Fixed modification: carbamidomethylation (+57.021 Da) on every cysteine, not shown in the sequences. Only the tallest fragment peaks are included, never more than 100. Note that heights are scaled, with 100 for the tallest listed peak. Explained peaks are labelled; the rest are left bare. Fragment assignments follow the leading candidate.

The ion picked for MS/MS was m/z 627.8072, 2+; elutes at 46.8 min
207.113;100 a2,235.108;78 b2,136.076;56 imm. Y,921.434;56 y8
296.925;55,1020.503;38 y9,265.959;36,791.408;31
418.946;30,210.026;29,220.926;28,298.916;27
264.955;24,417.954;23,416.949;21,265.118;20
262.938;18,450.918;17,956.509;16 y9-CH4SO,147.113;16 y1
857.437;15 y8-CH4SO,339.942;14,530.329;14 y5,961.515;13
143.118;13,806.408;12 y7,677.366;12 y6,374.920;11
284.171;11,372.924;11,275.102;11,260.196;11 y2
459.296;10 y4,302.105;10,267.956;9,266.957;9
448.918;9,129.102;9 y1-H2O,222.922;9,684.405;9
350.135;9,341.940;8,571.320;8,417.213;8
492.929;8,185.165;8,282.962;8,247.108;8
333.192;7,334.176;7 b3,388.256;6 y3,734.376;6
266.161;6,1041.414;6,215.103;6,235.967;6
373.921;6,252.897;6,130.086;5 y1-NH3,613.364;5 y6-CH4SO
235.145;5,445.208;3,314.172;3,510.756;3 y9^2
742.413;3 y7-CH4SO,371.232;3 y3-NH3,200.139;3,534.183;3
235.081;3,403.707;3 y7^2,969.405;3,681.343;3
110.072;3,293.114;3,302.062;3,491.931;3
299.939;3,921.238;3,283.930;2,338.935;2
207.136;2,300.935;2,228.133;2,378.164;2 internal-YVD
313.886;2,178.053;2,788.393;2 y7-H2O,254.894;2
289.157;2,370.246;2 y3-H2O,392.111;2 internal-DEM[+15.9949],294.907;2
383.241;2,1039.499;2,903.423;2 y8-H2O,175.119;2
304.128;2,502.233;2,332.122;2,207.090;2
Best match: AYVDEM[+15.9949]AAQIK
Chance of being right: 99%
PTMs: oxidation on M6; Chemical formula: C54H87N13O19S; Precursor error: +2.9 ppm; Matched intensity: 41%; Protein: Methionine--tRNA ligase (metG, A0A3Q8C8S7); Location: 71-81; Organism: Liquorilactobacillus hordei

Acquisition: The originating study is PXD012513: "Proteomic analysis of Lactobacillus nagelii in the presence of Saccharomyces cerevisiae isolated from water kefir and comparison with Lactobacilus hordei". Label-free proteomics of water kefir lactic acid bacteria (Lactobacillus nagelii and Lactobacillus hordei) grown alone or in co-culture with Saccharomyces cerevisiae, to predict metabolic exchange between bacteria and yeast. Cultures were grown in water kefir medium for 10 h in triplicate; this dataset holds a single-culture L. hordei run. Recorded for this sample: organism: Liquorilactobacillus hordei; strain: TMW 1.1822; material: whole culture cells; treatment: none (single culture); time: 10 hour; medium: water kefir medium. Enzymatic digestion was performed using trypsin. Run on Q Exactive HF, fragmented with HCD.